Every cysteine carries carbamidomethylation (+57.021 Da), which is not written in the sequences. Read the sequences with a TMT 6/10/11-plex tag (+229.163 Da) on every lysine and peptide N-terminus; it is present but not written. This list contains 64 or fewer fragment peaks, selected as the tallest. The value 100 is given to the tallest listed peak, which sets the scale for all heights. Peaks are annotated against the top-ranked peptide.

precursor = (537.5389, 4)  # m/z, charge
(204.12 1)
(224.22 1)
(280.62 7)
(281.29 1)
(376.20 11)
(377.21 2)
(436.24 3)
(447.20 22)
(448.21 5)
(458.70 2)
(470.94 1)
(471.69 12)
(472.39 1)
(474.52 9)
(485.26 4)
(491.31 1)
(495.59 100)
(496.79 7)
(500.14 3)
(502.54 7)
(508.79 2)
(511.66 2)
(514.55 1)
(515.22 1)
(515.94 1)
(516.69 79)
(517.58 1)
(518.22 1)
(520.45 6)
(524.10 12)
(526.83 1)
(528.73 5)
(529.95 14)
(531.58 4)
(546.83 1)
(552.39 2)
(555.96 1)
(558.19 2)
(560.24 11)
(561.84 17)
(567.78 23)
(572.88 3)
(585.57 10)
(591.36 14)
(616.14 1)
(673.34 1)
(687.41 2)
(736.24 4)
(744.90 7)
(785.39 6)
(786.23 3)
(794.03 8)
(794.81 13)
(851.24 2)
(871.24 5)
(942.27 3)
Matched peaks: {"y1": 376.20, "y2": 447.20, "y3": 560.24, "y3++": 280.62, "y7++": 508.79, "y8++": 572.88, "b11++": 744.90, "b12++": 794.81, "y1 M+1": 377.21, "y2 M+1": 448.21}
Ranked matches:
1. NLTEDNSQNQDVIAK 0.90
PTMs: only the fixed ones | Calculated mass: 2146.1272 Da | Explained intensity: 17% | Cleavages seen: 6 of 14 | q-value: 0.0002 | Taxon: Mus musculus

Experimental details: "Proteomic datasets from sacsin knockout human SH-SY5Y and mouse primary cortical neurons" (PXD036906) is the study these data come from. Sample from Mus musculus. Protease used: trypsin. Frag. method: CID. Low-resolution MS/MS; allow 0.5 m/z on fragment masses.